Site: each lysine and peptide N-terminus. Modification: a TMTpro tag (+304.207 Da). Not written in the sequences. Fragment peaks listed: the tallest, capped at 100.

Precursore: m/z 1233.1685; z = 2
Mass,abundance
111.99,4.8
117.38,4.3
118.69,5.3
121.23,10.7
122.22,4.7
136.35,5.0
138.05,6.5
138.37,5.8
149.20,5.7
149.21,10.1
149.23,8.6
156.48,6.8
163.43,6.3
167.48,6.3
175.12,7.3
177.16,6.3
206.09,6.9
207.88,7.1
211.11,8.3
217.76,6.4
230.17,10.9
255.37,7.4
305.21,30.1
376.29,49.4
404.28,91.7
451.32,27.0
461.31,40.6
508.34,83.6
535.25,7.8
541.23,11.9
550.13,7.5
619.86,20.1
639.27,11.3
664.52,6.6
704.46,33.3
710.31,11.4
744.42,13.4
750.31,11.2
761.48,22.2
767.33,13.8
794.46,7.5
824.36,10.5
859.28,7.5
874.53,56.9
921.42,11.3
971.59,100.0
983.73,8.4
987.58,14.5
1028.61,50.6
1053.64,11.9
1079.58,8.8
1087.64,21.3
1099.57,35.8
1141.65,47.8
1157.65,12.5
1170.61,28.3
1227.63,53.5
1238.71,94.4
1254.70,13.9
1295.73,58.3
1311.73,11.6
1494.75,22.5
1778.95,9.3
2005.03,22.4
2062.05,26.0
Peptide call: VGP[Oxidation]P[Oxidation]GPSGNAGPP[Oxidation]GPP[Oxidation]GPVGK (highly likely, 90%)
Modifications: oxidation on P3, oxidation on P4, oxidation on P13 and oxidation on P16; Monoisotopic mass: 2464.3207 Da; Share of listed intensity explained: 74%; Bonds covered: 15 of 20; Species: Mus musculus; Measured neutral mass: 2464.322 Da; Residues the ladder does not order: P6-N9, P18-V19
Peak annotations: internal PP[Oxidation] = 211.11; intact tag = 305.21; a1+ = 376.29; b1+ = 404.28; y1+ = 451.32; b2+ = 461.31; y2+ = 508.34; internal PP[Oxidation]GPP[Oxidation]G = 535.25; y10++ = 619.86; y4+ = 704.46; b5+ = 744.42; y5+ = 761.48; y6+ = 874.53; y7+ = 971.59; y8+ = 1028.61; b9+ = 1099.57; y9+ = 1141.65; b10+ = 1170.61; b11+ = 1227.63; y10+ = 1238.71; y11+ = 1295.73; b14+ = 1494.75; y17+ = 1778.95; y19+ = 2005.03; y20+ = 2062.05

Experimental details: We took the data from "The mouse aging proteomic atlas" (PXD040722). The biological material was derived from Mus musculus. Conditions of this sample: strain: C57BL/6J; genotype: wild type; mixed in run: ages 6, 15, 24 and 30 months. Proteins were proteolysed with trypsin. Acquisition was done on Orbitrap Fusion Lumos.